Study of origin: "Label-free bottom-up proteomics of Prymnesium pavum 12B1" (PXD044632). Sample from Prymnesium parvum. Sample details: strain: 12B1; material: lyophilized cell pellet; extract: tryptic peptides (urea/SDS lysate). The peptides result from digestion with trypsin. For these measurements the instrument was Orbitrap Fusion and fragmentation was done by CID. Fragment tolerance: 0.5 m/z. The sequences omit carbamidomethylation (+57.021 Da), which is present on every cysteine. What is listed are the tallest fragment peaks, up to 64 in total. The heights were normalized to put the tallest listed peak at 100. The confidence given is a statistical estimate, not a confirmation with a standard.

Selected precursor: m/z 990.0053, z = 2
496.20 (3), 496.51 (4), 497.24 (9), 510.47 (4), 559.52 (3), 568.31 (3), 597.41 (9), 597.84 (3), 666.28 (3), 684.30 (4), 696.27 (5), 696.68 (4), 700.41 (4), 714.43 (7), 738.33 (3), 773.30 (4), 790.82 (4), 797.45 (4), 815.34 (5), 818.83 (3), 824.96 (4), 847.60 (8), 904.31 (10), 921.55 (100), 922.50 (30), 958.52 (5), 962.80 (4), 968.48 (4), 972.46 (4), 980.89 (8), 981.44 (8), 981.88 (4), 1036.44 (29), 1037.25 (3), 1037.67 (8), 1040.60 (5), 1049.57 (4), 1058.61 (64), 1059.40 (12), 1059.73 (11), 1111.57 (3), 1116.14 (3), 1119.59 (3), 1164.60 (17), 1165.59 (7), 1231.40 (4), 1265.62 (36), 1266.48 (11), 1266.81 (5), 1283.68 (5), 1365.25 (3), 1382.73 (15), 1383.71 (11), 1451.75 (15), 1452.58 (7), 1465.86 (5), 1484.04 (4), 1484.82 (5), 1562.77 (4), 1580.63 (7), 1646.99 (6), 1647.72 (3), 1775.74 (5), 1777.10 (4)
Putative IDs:
1) ATILEWTKDPQVTYEGK - 0.99
Intensity explained: 69%; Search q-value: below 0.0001; Organism: Prymnesium parvum
Peaks accounted for:
496.20 3 y4+
496.51 4 n/a
497.24 9 n/a
510.47 4 n/a
559.52 3 n/a
568.31 3 n/a
597.41 9 y5+
597.84 3 n/a
666.28 3 n/a
684.30 4 n/a
696.27 5 n/a
696.68 4 n/a
700.41 4 n/a
714.43 7 b6+
738.33 3 n/a
773.30 4 n/a
790.82 4 n/a
797.45 4 b7-H2O+
815.34 5 n/a
818.83 3 n/a
824.96 4 n/a
847.60 8 y14++
904.31 10 y15++
921.55 100 y8+
922.50 30 y8+ isotope
958.52 5 n/a
962.80 4 n/a
968.48 4 n/a
972.46 4 n/a
980.89 8 precursor-H2O++
981.44 8 n/a
981.88 4 n/a
1036.44 29 y9+
1037.25 3 y9+ isotope
1037.67 8 n/a
1040.60 5 b9-H2O+
1049.57 4 n/a
1058.61 64 b9+
1059.40 12 n/a
1059.73 11 n/a
1111.57 3 n/a
1116.14 3 n/a
1119.59 3 n/a
1164.60 17 y10+
1165.59 7 y10+ isotope
1231.40 4 n/a
1265.62 36 y11+
1266.48 11 y11+ isotope
1266.81 5 n/a
1283.68 5 b11+
1365.25 3 n/a
1382.73 15 b12+
1383.71 11 b12+ isotope
1451.75 15 y12+
1452.58 7 y12+ isotope
1465.86 5 b13-H2O+
1484.04 4 n/a
1484.82 5 n/a
1562.77 4 y13-H2O+
1580.63 7 n/a
1646.99 6 b14+
1647.72 3 n/a
1775.74 5 n/a
1777.10 4 n/a